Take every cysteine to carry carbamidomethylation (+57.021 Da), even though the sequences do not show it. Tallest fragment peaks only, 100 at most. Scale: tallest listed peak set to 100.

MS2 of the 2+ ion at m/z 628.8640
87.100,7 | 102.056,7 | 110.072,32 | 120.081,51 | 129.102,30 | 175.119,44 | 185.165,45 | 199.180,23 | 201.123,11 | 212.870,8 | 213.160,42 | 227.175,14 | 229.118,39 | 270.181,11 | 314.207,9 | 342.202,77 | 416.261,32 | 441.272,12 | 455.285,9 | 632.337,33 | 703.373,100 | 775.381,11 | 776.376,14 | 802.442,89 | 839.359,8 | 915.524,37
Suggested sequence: LDILVATDVAAR (secure, 99%)
Calculated mass: 1255.7136 Da
Mass error: -0.1 ppm
Share of listed intensity explained: 77%
Measured neutral mass: 1255.713 Da
Peak annotations:
y7 703.373
y8 802.442
b3 342.202
internal LV-CO 185.165
y1 175.119
internal LV 213.160
b2 229.118
y9 915.524
y6 632.337
y4 416.261
internal IL-CO 199.180
internal IL 227.175
internal DILV 441.272
a2 201.123
b4 455.285
a3 314.207

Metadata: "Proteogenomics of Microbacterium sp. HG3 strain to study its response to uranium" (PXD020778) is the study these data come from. organism=Microbacterium sp. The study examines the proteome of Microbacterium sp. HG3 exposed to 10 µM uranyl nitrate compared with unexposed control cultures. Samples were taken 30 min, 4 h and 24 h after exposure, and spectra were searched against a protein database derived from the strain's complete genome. Recorded for this sample: strain: HG3. Protease used: trypsin. The measurements were made on Q Exactive HF.